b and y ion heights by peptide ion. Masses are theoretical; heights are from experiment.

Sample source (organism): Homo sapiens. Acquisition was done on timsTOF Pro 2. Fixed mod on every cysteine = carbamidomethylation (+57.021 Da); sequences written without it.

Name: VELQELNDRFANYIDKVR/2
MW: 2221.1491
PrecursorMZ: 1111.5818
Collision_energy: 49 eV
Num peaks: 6
402.282 73 y3
470.261 100 b4
793.457 96 y6
941.457 44 b8
1125.605 81 y9
1281.706 36 y10

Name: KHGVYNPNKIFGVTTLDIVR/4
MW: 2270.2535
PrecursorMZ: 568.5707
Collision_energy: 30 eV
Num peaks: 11
350.182 40 b6++
387.271 36 y3
487.287 44 y9++
502.298 43 y4
585.314 100 b5
615.382 35 y5
699.357 40 b6
716.430 40 y6
778.423 50 b14++
817.478 27 y7
973.568 22 y9

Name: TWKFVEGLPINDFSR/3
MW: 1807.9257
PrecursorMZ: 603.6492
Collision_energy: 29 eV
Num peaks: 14
288.134 48 b2
409.219 74 y3
424.717 86 y7++
424.719 62 b7++
481.261 20 b8++
524.246 83 y4
638.289 60 y5
662.366 36 b5
751.373 39 y6
848.426 70 y7
848.430 100 b7
854.446 38 y14++
961.510 76 y8
961.514 55 b8

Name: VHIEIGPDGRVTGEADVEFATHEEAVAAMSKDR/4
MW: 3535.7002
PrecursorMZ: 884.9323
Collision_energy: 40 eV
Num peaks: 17
237.135 87 b2
350.219 37 b3
479.261 53 b4
537.788 79 b10++
592.345 81 b5
649.367 40 b6
672.322 9 y12++
722.846 91 y13++
730.878 53 b14++
778.388 24 y7
861.446 100 b8
877.456 73 y8
918.468 50 b9
948.493 55 y9
1097.542 14 b21++
1206.578 37 y11
1515.722 35 y14

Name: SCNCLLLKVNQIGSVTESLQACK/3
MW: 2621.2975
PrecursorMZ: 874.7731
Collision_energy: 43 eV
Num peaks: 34
248.070 74 b2
307.143 76 y2
362.113 41 b3
378.181 100 y3
506.239 46 y4
522.144 35 b4
619.323 52 y5
635.228 60 b5
646.829 40 y12++
665.834 98 b11++
706.355 64 y6
722.376 44 b12++
748.312 61 b6
750.887 60 b13++
794.403 77 b14++
835.398 63 y7
861.396 22 b7
881.462 49 y16++
894.461 41 b16++
936.445 98 y8
938.004 60 y17++
989.491 35 b8
994.546 44 y18++
1035.514 18 y9
1051.088 70 y19++
1088.559 43 b9
1122.546 53 y10
1131.103 48 y20++
1179.567 92 y11
1188.125 31 y21++
1202.602 48 b10
1238.603 42 b22++
1292.651 33 y12
1330.661 44 b11